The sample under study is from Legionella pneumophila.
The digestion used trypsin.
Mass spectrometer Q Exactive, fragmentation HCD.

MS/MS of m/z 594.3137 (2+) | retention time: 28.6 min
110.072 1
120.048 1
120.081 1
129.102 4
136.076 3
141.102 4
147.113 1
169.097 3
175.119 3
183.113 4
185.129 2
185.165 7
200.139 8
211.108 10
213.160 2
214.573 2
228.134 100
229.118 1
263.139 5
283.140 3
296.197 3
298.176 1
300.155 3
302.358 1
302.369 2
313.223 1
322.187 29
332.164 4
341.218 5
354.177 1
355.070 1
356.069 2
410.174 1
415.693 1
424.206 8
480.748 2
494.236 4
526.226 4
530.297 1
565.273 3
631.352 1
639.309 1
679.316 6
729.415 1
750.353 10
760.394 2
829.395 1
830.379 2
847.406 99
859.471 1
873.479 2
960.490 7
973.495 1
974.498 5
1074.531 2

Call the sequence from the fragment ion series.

Precursor record: m/z 594.3137 | charge 2+ | neutral mass 1186.613 Da.

With water plus a proton (19.018) as the starting point, the y ladder from the C-terminus reads:
y1 175.119: +156.101 = R
y2 322.187: +147.068 = F
y4 494.236: +172.049 = a mass that would fit D + G
y5 565.273: +71.037 = A
y6 679.316: +114.043 = N
y7 750.353: +71.037 = A
y8 847.406: +97.053 = P
y9 960.490: +113.084 = L/I
y10 1074.531: +114.041 = N
Last y ion to whole peptide (MH+): 113.09 = L/I

b ladder as read from the N-terminus, with a proton (1.007) as the base:
b2 228.134: +227.127 = a mass that would fit A + R, or L/I + N, or Q + V
b3 341.218: +113.084 = L/I

So far the sequence reads LNLPANA<gap 172.049>FR, with masses in place of the unread parts. L is written for L/I.

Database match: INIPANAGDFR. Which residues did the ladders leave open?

172.049: GD, 172.048 by calculation
Peptide mass: 1186.609 Da (calculated).

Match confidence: 99%
Annotated peaks: 120.081 [immonium F]; 141.102 [int(PA-CO)]; 169.097 [int(PA)]; 175.119 [y1]; 200.139 [a2]; 211.108 [b2-NH3]; 228.134 [b2]; 283.140 [y5++]; 313.223 [a3]; 322.187 [y2]; 341.218 [b3]; 354.177 [int(PANA)]; 415.693 [y8-NH3++]; 424.206 [y8++]; 480.748 [y9++]; 494.236 [y4]; 526.226 [int(PANAGD)]; 565.273 [y5]; 679.316 [y6]; 750.353 [y7]; 829.395 [y8-H2O]; 830.379 [y8-NH3]; 847.406 [y8]; 960.490 [y9]; 1074.531 [y10]